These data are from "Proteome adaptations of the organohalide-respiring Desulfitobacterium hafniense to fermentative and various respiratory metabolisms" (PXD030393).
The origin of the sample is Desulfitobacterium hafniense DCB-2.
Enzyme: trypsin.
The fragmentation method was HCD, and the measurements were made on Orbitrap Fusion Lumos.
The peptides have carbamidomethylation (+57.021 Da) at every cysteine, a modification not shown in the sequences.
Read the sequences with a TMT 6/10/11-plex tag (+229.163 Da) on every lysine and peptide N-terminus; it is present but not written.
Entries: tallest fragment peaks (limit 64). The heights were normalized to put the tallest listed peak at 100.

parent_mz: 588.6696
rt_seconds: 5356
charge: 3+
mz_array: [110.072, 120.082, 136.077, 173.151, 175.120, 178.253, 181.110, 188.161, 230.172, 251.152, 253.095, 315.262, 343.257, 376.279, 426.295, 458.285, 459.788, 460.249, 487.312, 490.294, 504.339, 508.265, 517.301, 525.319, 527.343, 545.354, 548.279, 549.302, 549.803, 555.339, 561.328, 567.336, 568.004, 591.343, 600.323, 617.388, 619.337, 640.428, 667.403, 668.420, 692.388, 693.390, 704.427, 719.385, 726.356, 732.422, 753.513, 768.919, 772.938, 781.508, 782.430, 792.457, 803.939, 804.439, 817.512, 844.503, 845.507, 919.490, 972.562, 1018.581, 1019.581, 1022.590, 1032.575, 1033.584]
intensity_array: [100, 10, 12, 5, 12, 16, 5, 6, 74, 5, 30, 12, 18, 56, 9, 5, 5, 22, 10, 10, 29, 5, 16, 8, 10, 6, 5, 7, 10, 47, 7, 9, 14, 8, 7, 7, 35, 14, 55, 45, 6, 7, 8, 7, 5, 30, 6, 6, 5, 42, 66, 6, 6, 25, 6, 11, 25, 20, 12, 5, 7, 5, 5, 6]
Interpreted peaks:
376.279	y1
504.339	y2
667.403	y3
782.430	y4
919.490	y5
460.249	y5 2+
1032.575	y6
343.257	b1
490.294	b2
619.337	b3
732.422	b4
845.507	b5
549.302	b7 2+
487.312	y2-NH3
426.295	b2-CH4SO
555.339	b3-CH4SO
668.420	b4-CH4SO
781.508	b5-CH4SO
315.262	a1
591.343	a3
704.427	a4
817.512	a5
567.336	parent-CH4SO 3+
251.152	int(LH)
253.095	int(HD)
110.072	imm. H
136.077	imm. Y
230.172	tag ion
1033.584	y6 13C
Candidates:
* LM(+15.99)EILHDYQK: confident, 99%
Modifications: oxidation on M2
Chemical formula: C74[13C]8H132N16[15N]2O22S
Precursor error: +10.0 ppm
Matched intensity: 73%
Precursor neutral mass: 1762.987 Da
Residues the ladder does not order: none